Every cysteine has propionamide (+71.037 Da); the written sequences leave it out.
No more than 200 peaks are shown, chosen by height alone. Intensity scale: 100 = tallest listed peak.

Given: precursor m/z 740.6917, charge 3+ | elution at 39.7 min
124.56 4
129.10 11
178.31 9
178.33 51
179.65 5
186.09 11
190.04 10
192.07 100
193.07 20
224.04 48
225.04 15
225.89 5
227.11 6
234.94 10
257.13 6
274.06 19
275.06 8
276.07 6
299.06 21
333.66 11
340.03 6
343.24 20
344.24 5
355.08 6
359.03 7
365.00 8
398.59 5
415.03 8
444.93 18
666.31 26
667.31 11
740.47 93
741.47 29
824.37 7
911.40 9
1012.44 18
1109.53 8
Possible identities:
1) ANAVLLHSCEVTSGTPGCYR, probability 0.90
Modifications: only the fixed ones | Chemical formula: C93H150N28O31S2 | Calculated monoisotopic mass: 2219.0463 Da | Precursor mass error: +3.1 ppm | Precursor neutral mass: 2219.053 Da | Stretches of unproven order: A1-N2, V4-T12, G14-T15, P16-R20
Fragment matches: b(2) 186.09, b(3) 257.13, y(5)++ 333.66, y(5) 666.31, y(5) iso1 667.31, y(7) 824.37, y(8) 911.40

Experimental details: The sample: organism: Arabidopsis thaliana; material: recombinant DMC1 protein purified from Escherichia coli; treatment: in vitro ubiquitination assay. Digested with trypsin. The data come from Orbitrap Fusion Lumos.